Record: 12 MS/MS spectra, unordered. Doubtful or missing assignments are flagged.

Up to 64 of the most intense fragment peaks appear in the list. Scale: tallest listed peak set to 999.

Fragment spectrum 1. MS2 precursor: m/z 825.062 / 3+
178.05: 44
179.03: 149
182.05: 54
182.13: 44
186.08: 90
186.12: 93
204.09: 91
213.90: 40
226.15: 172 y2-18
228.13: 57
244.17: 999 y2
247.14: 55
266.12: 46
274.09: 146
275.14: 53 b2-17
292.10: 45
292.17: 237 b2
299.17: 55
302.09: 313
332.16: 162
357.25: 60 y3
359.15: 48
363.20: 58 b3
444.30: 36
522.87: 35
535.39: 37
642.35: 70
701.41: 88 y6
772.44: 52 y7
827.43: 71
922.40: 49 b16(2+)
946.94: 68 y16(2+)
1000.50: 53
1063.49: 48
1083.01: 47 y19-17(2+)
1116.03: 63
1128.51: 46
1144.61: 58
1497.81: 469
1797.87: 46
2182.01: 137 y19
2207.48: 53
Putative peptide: YKAAFTEC[+57.0215]C[+57.0215]QAADK[+57.0215]AAC[+57.0215]LLPK
Estimated confidence: 0.20
Other contenders: YKAAFTE[+57.0215]C[+57.0215]C[+57.0215]QAADKAAC[+57.0215]LLPK, 0.10; YKAAFTEC[+57.0215]C[+57.0215]QAAD[+57.0215]KAAC[+57.0215]LLPK, 0.05
The site of the modification is ambiguous.
Observed mass: 2472.164 Da

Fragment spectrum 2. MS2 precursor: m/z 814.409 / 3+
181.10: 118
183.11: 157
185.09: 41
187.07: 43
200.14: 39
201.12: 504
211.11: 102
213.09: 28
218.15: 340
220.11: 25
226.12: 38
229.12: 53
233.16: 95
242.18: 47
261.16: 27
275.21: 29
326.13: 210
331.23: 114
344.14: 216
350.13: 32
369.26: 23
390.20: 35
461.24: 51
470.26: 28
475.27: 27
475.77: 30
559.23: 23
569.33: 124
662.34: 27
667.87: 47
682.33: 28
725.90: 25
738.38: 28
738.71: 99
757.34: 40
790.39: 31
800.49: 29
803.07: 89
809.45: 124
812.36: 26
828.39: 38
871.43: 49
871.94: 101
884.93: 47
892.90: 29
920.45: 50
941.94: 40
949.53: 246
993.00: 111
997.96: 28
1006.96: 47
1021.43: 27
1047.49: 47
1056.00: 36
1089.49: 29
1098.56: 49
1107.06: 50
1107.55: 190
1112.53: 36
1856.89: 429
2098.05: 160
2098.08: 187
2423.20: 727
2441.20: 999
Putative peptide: none found
Observed mass: 2440.205 Da

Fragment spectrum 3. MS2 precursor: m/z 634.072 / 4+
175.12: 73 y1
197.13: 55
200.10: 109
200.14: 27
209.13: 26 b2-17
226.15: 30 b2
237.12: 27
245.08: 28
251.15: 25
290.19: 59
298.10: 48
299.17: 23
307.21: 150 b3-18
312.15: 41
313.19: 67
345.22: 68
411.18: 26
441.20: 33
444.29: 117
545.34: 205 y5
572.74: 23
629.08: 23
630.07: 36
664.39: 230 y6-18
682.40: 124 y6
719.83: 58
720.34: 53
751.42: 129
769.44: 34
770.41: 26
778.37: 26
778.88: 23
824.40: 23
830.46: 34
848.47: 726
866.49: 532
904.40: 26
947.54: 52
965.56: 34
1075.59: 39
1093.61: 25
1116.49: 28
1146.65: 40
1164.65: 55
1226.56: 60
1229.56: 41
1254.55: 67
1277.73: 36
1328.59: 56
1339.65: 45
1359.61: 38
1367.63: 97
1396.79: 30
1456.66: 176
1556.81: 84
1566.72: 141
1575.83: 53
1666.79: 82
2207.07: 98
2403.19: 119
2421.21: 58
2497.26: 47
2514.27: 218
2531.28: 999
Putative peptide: KPVEEYANC[+57.0215]HLARAPN[+0.9840]HAVVTR
Estimated confidence: 0.30
Other contenders: KPVEEYAN[+0.9840]C[+57.0215]HLARAPNHAVVTR, 0.30
Observed mass: 2532.259 Da

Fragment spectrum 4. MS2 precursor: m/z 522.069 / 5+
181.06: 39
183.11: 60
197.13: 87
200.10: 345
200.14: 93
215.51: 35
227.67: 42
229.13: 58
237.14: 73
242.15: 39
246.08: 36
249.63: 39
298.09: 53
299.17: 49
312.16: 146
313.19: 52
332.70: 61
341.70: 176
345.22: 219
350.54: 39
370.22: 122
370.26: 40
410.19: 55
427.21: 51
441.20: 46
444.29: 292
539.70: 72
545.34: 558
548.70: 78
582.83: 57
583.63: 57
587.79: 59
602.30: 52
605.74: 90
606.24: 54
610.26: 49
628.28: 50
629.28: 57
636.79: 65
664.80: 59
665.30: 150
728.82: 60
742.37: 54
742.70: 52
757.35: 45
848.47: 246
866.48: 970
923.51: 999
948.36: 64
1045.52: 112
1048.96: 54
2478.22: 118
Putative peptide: no reliable match
Observed mass: 2605.309 Da

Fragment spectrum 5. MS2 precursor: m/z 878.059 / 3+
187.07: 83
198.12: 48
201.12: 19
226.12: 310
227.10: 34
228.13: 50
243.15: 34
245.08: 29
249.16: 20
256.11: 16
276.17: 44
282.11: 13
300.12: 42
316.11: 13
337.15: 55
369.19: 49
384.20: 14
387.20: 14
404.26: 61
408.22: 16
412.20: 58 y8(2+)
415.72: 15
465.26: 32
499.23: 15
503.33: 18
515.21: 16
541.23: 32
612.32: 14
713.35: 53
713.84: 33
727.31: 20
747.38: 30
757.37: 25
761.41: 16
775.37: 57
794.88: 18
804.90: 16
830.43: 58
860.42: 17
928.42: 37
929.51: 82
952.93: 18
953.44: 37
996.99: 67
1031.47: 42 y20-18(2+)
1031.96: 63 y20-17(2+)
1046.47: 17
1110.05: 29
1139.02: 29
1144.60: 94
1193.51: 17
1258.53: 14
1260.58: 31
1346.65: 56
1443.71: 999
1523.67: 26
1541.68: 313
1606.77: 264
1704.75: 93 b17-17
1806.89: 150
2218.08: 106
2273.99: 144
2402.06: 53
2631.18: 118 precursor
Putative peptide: GRHGSGSGQSSSYGPYRSGSGWSSSR isolated at M+1
Estimated confidence: 0.60
Other contenders: none
Observed mass: 2631.155 Da (M+1 peak)

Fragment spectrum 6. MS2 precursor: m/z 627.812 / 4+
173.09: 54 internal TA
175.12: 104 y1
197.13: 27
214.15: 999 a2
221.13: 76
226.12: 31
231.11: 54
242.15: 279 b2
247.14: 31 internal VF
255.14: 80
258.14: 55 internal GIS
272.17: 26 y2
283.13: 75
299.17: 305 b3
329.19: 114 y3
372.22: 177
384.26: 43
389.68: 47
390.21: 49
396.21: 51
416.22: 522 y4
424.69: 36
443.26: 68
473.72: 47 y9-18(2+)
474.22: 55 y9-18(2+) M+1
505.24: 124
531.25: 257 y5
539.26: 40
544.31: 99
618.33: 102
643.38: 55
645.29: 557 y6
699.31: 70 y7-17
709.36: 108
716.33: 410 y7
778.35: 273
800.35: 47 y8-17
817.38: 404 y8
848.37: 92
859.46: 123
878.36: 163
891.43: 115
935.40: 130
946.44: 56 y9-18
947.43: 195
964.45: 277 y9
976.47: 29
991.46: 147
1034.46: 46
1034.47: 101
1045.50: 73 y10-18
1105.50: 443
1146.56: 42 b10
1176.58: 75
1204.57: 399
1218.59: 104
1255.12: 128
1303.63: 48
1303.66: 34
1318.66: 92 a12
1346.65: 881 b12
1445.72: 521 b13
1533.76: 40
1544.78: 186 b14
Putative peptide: [+57.0215]-ALGISPFHEHAEVVFTANDSGPR
Estimated confidence: 0.70
Other contenders: none
Observed mass: 2507.219 Da

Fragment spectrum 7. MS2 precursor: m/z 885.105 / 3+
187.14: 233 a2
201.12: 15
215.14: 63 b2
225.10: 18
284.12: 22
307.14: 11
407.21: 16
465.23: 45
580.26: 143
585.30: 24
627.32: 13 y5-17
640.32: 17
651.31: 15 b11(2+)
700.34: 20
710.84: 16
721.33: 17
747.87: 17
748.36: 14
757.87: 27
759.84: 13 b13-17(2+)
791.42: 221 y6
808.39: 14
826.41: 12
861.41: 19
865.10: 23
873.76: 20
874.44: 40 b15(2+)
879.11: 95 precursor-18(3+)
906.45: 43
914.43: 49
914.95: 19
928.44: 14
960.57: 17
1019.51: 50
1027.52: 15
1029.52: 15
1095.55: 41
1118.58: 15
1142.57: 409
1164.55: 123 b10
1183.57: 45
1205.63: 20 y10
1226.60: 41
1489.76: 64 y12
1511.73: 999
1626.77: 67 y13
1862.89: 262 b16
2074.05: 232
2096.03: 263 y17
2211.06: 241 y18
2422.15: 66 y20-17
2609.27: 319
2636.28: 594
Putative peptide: TILDDLRAEDHFSVIDFNQNIR plus a sodium ion in place of a proton (+21.982 Da), site not determined
Estimated confidence: 0.90
Other contenders: none
Observed mass: 2652.293 Da

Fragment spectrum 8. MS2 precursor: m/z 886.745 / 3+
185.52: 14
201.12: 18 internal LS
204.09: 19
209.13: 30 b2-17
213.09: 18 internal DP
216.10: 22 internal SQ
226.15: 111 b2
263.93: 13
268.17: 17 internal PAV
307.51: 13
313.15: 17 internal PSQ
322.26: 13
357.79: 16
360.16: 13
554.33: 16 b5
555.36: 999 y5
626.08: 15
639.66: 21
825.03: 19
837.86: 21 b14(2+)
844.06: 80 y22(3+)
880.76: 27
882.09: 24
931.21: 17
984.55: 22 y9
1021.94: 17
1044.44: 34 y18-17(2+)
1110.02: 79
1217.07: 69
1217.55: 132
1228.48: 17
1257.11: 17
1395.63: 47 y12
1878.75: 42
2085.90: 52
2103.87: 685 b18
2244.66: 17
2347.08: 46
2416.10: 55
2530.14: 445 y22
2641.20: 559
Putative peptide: KPSQLSSFSWDNC[+57.0215]DEGKDPAVIR and a sodium ion in place of a proton (+21.982 Da), position not fixed by the fragments
Estimated confidence: 0.40
Other contenders: none
Observed mass: 2657.213 Da

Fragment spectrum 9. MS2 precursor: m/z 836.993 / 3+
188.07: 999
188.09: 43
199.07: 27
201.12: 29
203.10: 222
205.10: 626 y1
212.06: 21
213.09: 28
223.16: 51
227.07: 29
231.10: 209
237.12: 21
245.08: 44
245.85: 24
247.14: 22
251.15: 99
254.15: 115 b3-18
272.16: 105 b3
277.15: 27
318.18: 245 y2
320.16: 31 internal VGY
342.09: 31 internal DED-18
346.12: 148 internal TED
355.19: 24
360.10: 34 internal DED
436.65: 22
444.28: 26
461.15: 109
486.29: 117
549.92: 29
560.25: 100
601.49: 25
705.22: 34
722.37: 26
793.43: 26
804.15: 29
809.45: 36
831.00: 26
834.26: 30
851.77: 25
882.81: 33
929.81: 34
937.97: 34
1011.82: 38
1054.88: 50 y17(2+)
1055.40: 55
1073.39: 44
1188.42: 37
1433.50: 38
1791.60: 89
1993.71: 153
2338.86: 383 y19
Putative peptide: AVTEDDEDEDDDKEDEVGYIW with a sodium ion in place of a proton (+21.982 Da); the site is not settled
Estimated confidence: 0.40
Other contenders: none
Observed mass: 2507.957 Da

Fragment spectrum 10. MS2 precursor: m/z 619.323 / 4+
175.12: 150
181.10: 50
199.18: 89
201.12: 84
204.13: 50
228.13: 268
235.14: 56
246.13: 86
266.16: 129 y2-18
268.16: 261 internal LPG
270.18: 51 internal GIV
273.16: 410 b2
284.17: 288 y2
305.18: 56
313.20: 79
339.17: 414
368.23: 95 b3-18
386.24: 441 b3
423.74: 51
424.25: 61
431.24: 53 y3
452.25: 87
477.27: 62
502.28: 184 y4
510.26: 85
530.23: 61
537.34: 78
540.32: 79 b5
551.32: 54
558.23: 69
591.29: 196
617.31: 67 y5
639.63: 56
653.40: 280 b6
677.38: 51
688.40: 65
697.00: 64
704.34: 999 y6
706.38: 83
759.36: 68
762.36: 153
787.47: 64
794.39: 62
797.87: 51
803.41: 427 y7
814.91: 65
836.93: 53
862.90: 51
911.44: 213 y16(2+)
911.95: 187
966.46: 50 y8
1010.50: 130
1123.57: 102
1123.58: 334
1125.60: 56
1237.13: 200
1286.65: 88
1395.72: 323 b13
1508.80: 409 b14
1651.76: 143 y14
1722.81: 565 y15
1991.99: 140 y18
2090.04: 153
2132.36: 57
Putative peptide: [+57.0215]-SKLPGIVAEGRDDLYVSDAFHK
Estimated confidence: 0.65
Other contenders: SK[+57.0215]LPGIVAEGRDDLYVSDAFHK, 0.10
The site of the modification is ambiguous.
Observed mass: 2473.263 Da

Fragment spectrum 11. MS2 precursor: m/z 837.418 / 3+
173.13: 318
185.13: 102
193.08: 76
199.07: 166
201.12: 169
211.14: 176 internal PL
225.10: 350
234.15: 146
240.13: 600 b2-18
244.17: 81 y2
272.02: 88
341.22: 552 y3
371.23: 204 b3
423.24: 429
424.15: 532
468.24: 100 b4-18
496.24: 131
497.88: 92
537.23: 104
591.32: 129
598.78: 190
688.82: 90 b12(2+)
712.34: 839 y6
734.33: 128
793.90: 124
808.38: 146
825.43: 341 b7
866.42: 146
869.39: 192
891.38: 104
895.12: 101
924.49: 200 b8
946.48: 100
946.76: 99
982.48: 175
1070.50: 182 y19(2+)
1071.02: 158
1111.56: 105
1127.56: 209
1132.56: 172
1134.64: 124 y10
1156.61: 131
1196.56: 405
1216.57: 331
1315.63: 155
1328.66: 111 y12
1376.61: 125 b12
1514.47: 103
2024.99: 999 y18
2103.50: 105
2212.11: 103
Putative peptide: EKIDPLEVEEGDPIVLPC[+57.0215]NPPK, carrying a sodium ion in place of a proton (+21.982 Da) at an undetermined site
Estimated confidence: 0.40
Other contenders: none
Observed mass: 2509.232 Da

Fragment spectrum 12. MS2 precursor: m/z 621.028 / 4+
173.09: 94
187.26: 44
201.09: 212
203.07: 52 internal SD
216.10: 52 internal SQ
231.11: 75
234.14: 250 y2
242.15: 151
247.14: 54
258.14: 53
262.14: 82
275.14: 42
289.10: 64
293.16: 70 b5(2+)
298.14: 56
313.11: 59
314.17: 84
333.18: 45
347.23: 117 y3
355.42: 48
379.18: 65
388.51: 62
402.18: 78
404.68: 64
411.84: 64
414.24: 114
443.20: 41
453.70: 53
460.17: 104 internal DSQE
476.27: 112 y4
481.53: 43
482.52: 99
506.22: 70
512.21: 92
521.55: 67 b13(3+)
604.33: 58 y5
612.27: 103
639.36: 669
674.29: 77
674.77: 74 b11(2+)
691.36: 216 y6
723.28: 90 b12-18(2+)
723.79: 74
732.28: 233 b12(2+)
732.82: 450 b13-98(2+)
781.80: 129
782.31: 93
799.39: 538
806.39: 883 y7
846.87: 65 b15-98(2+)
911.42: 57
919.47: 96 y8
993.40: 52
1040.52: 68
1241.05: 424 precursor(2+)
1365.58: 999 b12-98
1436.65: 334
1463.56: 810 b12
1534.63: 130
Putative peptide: RKANDES[+79.9663]NEHSDVIDSQELSK
Estimated confidence: 0.70
Other contenders: RKANDESNEHS[+79.9663]DVIDSQELSK, 0.15
The site of the modification is ambiguous.
Observed mass: 2480.083 Da

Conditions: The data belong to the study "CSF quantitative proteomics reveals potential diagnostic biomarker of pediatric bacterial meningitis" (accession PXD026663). The sample was prepared from Homo sapiens. Digestion protease: trypsin. The instrument used was Q Exactive. Fragment peaks have been charge-reduced to 1+ wherever their charge could be determined.